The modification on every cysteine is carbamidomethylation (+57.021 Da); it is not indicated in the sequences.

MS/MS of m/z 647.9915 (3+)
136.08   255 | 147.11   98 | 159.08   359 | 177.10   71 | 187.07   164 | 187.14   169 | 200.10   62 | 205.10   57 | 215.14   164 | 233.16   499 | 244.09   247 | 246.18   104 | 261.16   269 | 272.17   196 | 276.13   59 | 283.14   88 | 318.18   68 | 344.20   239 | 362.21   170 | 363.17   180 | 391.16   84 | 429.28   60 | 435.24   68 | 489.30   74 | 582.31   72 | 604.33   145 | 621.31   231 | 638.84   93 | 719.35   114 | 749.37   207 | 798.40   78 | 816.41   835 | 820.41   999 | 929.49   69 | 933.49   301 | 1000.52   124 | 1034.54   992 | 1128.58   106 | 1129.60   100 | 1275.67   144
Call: DAGFIYFGAALPN[Deamidated]DKDVK
How sure: 0.99
Modifications: deamidation on N13 | Chemical formula: C90H132N20O28 | Precursor mass error: +0.3 ppm | Intensity explained: 40% | Cleavages seen: 13 of 17 | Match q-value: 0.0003 | Neutral mass: 1940.953 Da
What each peak is:
136.08 → imm. Y
147.11 → y1
159.08 → a2
187.07 → b2
200.10 → int. GAA
244.09 → b3
246.18 → y2
276.13 → int. AGF
318.18 → int. GFI
363.17 → a4
391.16 → b4
489.30 → y4
604.33 → y5
719.35 → y6
798.40 → y7-H2O
816.41 → y7
929.49 → y8
1000.52 → y9
1128.58 → y11
1275.67 → y12

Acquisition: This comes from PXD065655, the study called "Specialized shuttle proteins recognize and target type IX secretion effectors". Taxonomy: Flavobacterium johnsoniae. Sample details: strain: CJ1827 (streptomycin-resistant derivative of ATCC 17061); material: cell lysate; medium: Casitone Yeast Extract (CYE); extract: anti-GFP co-immunoprecipitation after DSSO cross-linking. Protein digestion was performed with trypsin. Acquisition was done on Q Exactive Plus. These are deconvoluted peaks, so an ion of higher charge, the precursor included, can appear at its 1+ m/z.